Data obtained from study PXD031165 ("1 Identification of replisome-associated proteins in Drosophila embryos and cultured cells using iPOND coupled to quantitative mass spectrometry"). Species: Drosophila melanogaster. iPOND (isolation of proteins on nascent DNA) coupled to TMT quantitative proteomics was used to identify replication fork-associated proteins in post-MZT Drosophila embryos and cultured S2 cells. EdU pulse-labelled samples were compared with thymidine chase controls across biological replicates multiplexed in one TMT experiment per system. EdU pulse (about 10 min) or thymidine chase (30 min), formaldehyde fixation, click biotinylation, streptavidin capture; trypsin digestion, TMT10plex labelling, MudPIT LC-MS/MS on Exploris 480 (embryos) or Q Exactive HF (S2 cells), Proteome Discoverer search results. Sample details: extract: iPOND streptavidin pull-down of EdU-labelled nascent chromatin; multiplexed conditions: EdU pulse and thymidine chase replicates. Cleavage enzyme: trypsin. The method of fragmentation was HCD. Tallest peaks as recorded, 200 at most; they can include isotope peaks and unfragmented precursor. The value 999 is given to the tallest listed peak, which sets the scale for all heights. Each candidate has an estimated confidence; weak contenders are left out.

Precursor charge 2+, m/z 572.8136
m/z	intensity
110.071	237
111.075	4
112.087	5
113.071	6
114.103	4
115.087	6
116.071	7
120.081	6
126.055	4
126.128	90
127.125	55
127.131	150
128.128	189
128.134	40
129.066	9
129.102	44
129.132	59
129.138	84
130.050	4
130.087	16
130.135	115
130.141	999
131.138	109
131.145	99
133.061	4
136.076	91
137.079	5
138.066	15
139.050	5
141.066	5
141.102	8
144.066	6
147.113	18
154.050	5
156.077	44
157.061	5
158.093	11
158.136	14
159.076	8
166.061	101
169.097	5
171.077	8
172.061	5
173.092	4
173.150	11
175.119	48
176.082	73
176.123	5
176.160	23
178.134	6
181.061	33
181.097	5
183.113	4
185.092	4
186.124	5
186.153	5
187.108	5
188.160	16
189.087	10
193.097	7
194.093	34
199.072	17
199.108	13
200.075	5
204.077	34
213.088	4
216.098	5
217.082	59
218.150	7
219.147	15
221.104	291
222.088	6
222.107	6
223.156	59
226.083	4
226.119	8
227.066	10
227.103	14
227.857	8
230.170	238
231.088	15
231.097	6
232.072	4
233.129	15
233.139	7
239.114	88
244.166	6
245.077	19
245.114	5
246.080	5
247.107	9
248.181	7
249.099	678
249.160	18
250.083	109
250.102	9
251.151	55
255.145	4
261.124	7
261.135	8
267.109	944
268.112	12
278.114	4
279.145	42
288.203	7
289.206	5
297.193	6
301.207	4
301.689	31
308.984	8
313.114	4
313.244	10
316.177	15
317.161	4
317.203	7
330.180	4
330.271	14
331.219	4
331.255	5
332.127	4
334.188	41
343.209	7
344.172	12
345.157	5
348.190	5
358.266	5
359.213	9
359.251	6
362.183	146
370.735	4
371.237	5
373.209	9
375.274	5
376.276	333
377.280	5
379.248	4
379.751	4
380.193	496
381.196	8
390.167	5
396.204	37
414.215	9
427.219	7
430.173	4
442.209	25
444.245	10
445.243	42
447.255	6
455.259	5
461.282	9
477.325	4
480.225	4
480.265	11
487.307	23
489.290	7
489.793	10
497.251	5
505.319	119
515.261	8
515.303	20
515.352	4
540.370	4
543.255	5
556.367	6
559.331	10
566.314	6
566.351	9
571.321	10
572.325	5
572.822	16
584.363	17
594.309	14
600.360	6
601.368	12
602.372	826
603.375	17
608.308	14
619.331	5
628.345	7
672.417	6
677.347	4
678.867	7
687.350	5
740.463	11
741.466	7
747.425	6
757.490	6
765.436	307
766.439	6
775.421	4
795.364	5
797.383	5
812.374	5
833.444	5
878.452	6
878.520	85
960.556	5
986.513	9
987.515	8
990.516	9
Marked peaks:
376.28,y1 +K(+229.16)
505.32,y2 +E
602.37,y3 +P
765.44,y4 +Y
878.52,y5 +L
267.11,b2 +EH
380.19,b3 +L
543.26,b4 +Y
358.27,y1-H2O
359.25,y1-NH3
487.31,y2-H2O
584.36,y3-H2O
747.43,y4-H2O
249.10,b2-H2O
362.18,b3-H2O
239.11,a2
515.26,a4
199.11,PE-CO internal
223.16,HL-CO internal
227.10,PE internal
233.13,YP-CO internal
251.15,HL internal
261.12,YP internal
390.17,YPE internal
414.22,HLY internal
110.07,immonium H
136.08,immonium Y
230.17,cleaved tag
126.13,tag reporter
127.13,tag reporter
127.13,tag reporter
128.13,tag reporter
128.13,tag reporter
129.13,tag reporter
129.14,tag reporter
130.14,tag reporter
130.14,tag reporter
131.14,tag reporter
131.15,tag reporter
111.08,immonium H 13C
137.08,immonium Y 13C
250.10,b2-H2O 13C
268.11,b2 13C
377.28,y1 13C
381.20,b3 13C
603.38,y3 13C
766.44,y4 13C
Interpretation: EHLYPEK(+229.16) (prob. 0.99)
Modifications: a TMT 6/10/11-plex tag on K7
Elemental formula: C50[13C]4H82N11[15N]O15
Calculated monoisotopic mass: 1143.6127 Da
Cleavages seen: 5 of 6
Protein match: Short-chain specific acyl-CoA dehydrogenase, mitochondrial (Arc42, Q9VDT1)
Protein positions: 56-62
Taxon: Drosophila melanogaster
Residues whose order the peaks leave open: E1-H2